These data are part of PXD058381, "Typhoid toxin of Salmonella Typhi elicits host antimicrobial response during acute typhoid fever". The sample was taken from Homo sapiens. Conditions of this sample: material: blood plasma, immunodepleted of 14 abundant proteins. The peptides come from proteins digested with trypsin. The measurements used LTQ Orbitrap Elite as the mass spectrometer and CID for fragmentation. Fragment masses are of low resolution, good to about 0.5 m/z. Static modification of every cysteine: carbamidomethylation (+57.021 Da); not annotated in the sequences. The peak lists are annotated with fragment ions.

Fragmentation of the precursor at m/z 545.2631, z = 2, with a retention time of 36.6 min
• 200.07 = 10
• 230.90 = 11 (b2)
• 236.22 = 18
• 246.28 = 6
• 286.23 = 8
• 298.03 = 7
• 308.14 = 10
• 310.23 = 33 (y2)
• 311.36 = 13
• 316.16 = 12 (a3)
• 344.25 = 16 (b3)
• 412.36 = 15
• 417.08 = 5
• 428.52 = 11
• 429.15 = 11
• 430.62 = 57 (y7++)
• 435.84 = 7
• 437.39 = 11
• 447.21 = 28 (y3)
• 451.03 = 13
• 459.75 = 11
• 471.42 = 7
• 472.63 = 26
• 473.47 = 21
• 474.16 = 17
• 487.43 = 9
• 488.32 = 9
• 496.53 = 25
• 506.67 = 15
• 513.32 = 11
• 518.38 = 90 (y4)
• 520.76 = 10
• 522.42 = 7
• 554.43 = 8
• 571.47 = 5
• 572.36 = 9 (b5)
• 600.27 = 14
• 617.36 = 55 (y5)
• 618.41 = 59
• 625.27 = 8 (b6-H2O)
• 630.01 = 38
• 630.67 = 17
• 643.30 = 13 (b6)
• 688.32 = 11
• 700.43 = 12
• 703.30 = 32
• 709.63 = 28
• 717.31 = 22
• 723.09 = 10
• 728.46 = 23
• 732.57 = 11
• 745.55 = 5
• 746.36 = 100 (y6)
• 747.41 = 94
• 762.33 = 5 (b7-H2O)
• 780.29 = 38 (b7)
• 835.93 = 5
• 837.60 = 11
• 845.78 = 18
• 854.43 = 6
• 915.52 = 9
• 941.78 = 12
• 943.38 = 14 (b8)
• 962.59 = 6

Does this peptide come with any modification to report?
Yes, the following: formylation on the N-terminus.

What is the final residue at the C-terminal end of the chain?
K (lysine).

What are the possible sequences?
[Formyl]-SDLEVAHYK (85%) / S[Formyl]DLEVAHYK (5%)
Same sequence; the site is what is uncertain.

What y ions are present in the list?
y2, y3, y4, y5, y6 and y7.

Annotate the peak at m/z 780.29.
Assignment for m/z 780.29: b7, i.e. the first 7 residues (SDLEVAH), charge 1+.